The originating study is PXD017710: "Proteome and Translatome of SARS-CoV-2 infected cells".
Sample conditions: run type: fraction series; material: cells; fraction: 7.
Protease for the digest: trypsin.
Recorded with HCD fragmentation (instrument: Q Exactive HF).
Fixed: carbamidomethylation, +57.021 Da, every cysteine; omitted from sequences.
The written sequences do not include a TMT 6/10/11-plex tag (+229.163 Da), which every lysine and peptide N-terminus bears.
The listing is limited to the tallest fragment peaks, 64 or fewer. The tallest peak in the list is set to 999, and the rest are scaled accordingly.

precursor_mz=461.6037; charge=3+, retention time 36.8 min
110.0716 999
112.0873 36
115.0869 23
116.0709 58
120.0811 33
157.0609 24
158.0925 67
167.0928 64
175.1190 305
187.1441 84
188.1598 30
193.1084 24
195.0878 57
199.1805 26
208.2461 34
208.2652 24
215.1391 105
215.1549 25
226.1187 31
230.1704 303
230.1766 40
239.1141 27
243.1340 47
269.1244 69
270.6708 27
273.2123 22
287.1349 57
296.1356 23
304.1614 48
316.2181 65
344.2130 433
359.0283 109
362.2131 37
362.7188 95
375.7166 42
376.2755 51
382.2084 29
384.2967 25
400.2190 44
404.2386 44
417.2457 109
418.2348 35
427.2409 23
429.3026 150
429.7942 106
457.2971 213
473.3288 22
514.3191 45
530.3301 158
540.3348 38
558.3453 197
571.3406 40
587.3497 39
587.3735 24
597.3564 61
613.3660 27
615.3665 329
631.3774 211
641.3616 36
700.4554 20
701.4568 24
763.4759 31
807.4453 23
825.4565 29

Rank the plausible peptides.
NITGHTLLER
Chance of being right: 99%
Other possibilities: n/a

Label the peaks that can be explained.
110.0716 is H immonium, 112.0873 is R-NH3 immonium, 158.0925 is y1-NH3, 167.0928 is int GH-CO, 175.1190 is y1, 187.1441 is int IT-CO, 195.0878 is int GH, 215.1391 is int IT, 230.1704 is intact tag, 239.1141 is int HT, 243.1340 is int LE, 287.1349 is y2-NH3, 296.1356 is int TGH, 304.1614 is y2, 316.2181 is a1, 344.2130 is b1, 375.7166 is y6-H2O²⁺, 400.2190 is y3-NH3, 417.2457 is y3, 418.2348 is b6-H2O²⁺, 427.2409 is b6²⁺, 429.3026 is a2, 457.2971 is b2, 530.3301 is y4, 558.3453 is b3, 587.3735 is a4, 597.3564 is b4-H2O, 613.3660 is y5-H2O, 615.3665 is b4, 631.3774 is y5, 807.4453 is y7-H2O, 825.4565 is y7